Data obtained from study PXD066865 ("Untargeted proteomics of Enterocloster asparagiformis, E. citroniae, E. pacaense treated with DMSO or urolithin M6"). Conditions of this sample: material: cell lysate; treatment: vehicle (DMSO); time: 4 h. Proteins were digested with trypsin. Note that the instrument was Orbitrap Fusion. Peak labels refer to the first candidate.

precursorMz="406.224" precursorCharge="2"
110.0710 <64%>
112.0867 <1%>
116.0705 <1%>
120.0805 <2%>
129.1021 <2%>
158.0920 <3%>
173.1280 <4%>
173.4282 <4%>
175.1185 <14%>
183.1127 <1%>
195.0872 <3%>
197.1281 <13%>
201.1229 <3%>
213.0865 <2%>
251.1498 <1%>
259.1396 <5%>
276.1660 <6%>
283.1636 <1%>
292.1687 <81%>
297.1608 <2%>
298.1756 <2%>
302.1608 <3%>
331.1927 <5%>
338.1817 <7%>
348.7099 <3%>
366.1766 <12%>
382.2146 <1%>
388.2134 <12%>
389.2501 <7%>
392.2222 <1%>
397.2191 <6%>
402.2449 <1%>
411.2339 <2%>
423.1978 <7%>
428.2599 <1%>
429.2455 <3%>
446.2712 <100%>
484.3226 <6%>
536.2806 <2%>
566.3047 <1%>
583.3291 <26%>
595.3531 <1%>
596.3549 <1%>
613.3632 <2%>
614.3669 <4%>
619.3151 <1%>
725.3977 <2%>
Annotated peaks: y1 +R (175.1185) | y2 +T (276.1660) | y3 +L (389.2501) | y4 +G (446.2712) | y5 +H (583.3291) | y5^2+ (292.1687) | y6^2+ +L (348.7099) | b3 +(fo)-SLH (366.1766) | b4 +G (423.1978) | b5 +L (536.2806) | y1-NH3 (158.0920) | y2-NH3 (259.1396) | y4-H2O (428.2599) | y4-NH3 (429.2455) | y5-NH3 (566.3047) | y5-H2O^2+ (283.1636) | b6-H2O (619.3151) | a2 (201.1229) | a3 (338.1817) | prec-H2O^2+ (397.2191) | HG internal (195.0872) | LH internal (251.1498) | immonium H (110.0710) | immonium R-NH3 (112.0867)
Peptide call: (fo)-SLHGLTR, probability 0.80; alternatively S(fo)LHGLTR, probability 0.10
The fragments leave the site open.